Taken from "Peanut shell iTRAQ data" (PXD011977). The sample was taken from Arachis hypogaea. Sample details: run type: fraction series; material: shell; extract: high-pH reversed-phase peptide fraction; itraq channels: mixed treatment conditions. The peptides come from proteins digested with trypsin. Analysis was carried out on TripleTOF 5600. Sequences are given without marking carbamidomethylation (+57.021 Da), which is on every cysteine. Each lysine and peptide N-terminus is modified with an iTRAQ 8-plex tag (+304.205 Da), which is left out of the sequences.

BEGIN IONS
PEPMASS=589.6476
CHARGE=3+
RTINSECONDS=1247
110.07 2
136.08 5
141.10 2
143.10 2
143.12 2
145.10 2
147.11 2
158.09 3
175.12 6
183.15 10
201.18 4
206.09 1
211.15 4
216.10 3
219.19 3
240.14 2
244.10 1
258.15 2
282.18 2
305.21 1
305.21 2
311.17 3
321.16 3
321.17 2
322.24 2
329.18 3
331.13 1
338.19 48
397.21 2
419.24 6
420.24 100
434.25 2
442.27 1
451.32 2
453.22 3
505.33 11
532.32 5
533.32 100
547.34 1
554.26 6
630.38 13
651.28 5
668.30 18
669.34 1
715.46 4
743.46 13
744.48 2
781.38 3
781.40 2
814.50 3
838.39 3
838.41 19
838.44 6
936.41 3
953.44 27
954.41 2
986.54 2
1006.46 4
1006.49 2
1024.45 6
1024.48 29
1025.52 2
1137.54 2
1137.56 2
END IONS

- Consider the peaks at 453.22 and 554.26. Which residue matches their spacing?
  Subtraction gives 101.04, which matches the residue mass of threonine (T) (101.05).

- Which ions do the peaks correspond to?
  175.12 y1 +R; 338.19 y2 +Y; 453.22 y3 +D; 554.26 y4 +T; 668.30 y5 +N; 781.38 y6 +I; 838.41 y7 +G; 953.44 y8 +N[Deamidated]; 1024.48 y9 +A; 1137.56 y10 +I; 420.24 b1 +D; 533.32 b2 +I; 630.38 b3 +P; 743.46 b4 +I; 814.50 b5 +A; 986.54 b7 +N[Deamidated]G; 158.09 y1-NH3; 321.16 y2-NH3; 651.28 y5-NH3; 936.41 y8-NH3; 1006.46 y9-H2O; 505.33 a2; 183.15 internal IP-CO; 211.15 internal IP; 216.10 internal NT; 244.10 internal AN[Deamidated]G; 282.18 internal PIA; 311.17 internal INT-H2O; 329.18 internal INT; 331.13 internal NTD; 397.21 internal PIAN[Deamidated]; 136.08 imm(Y); 305.21 tag ion

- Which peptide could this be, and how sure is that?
  DIPIAN[Deamidated]GINTDYR
Confidence in the match: 99%